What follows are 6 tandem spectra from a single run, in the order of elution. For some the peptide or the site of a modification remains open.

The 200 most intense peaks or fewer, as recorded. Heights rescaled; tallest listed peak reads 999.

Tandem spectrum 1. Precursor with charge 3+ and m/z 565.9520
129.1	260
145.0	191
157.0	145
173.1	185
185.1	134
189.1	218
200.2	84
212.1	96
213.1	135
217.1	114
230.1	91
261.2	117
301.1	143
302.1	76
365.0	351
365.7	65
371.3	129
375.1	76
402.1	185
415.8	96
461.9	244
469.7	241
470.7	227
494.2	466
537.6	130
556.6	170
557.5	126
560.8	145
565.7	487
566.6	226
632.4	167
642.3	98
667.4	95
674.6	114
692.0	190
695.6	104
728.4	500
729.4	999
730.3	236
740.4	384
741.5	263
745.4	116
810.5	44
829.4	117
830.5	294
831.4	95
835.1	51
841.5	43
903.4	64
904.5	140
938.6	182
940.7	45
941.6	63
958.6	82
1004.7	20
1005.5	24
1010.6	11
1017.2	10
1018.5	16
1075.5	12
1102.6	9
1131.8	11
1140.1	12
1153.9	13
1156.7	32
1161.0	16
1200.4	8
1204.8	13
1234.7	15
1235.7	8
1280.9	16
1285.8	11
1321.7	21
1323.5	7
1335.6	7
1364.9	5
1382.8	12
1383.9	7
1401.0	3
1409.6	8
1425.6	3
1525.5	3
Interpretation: SEPPESEAKPAPTEVK
Match confidence: likely, 80%
Alternatives: another sequence or form - long shot, 20%
Peak labels: 129.1: y1-18, 189.1: a2, 217.1: b2, 371.3: y7^2, 375.1: y3, 461.9: y13^3 or y9-18^2, 494.2: y14^3, 692.0: y13^2, 728.4: a7, 740.4: y14^2, 940.7: y9, 1156.7: y11, 1321.7: b13, 1382.8: y13, 1383.9: y13 M+1

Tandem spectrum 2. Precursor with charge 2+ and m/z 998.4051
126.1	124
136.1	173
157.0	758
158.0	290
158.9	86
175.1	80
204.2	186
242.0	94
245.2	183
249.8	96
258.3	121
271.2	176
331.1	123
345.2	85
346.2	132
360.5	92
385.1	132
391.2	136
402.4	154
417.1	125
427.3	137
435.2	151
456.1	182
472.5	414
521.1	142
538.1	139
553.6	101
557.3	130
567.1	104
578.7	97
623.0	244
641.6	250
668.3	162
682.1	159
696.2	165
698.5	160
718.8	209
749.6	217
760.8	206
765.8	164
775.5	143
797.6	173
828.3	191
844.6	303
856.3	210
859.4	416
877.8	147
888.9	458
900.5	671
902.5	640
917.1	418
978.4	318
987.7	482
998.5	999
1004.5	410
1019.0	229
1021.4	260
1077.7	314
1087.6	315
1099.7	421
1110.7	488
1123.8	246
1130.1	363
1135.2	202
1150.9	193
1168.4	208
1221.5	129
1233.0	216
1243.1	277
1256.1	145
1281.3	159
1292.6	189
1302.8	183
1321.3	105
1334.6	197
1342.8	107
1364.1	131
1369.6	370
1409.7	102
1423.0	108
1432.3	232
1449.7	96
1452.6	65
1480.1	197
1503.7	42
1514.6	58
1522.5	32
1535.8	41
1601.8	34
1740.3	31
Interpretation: not identified

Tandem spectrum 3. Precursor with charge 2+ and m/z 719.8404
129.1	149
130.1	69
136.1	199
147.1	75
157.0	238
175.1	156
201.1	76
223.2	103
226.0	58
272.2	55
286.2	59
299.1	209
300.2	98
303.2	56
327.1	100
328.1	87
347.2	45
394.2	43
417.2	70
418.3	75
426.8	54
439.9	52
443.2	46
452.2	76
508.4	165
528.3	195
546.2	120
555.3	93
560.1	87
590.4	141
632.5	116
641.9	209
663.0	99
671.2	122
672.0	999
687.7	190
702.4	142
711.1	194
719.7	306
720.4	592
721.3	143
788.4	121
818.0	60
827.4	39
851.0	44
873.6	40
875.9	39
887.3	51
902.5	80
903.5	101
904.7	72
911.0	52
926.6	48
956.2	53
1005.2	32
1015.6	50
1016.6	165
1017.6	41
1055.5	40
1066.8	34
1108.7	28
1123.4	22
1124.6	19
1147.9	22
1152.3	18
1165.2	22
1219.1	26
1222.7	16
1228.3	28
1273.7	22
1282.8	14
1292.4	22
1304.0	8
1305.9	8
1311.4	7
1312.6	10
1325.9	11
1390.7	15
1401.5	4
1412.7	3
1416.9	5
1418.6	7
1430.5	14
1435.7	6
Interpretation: unassigned

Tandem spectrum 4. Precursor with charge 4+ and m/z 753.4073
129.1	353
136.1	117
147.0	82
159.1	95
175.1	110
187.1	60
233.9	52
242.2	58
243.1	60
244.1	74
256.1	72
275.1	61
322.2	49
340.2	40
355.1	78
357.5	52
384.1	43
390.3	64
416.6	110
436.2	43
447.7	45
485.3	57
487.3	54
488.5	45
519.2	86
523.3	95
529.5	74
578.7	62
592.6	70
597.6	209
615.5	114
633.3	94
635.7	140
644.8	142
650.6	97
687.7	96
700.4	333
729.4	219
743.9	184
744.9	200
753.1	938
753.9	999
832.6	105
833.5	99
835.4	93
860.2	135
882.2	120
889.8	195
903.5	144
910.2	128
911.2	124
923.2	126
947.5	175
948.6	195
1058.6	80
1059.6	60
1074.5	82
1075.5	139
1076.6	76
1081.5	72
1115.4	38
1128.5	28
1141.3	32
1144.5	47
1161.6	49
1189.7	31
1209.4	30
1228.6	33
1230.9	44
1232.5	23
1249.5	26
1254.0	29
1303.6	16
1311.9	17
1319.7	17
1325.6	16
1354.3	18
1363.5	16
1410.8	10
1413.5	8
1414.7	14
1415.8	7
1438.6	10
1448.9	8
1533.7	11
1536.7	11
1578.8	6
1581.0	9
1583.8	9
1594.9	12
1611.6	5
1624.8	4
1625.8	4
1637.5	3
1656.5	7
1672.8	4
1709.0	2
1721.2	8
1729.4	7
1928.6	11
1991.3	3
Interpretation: unknown

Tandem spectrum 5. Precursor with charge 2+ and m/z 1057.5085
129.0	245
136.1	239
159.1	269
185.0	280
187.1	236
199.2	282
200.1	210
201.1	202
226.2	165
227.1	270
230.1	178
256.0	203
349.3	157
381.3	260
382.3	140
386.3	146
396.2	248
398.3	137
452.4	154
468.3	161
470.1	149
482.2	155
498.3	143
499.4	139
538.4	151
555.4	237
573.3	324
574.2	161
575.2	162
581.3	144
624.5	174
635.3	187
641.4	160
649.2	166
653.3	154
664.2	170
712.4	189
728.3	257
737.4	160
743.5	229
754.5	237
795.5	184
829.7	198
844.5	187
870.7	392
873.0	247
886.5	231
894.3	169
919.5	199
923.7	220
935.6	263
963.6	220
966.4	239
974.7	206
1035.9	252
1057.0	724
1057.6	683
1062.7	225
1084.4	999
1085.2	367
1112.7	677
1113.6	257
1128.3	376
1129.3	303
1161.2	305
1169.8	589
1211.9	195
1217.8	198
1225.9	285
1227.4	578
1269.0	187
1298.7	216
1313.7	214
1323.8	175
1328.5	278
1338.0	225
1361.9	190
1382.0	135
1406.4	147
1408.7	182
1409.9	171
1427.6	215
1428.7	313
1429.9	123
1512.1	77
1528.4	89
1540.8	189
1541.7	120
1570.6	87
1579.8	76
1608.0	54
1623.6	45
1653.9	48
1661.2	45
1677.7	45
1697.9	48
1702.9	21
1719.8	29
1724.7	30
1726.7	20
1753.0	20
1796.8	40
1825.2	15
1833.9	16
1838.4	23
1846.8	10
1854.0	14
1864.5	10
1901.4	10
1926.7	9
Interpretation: none found

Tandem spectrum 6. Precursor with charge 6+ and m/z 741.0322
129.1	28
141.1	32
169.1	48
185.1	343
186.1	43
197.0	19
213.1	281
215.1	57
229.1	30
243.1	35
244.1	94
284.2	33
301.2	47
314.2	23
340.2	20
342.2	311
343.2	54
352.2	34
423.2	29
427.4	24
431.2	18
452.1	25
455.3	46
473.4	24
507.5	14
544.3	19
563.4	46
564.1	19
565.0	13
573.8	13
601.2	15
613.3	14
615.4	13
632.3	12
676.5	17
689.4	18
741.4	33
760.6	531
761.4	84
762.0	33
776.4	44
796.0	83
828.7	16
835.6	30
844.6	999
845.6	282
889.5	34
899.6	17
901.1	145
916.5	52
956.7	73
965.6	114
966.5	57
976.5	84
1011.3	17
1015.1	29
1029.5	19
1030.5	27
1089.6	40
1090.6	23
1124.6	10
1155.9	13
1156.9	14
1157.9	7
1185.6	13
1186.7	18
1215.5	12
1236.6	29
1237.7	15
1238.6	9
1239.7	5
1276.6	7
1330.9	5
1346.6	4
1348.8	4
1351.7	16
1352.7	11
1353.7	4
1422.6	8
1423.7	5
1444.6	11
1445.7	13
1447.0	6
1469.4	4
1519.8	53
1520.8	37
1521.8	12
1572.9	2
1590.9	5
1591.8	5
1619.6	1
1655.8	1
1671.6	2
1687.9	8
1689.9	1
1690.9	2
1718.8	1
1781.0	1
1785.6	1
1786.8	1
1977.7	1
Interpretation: unidentified

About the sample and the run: In terms of species, the sample is from Mus musculus. The sample: strain: Swiss; material: brain synaptic membrane fraction; time: postnatal day 15. The protein sample was treated with trypsin for digestion. Mass spectrometer Orbitrap Fusion, fragmentation HCD. Expect fragment mass errors of up to 0.5 m/z.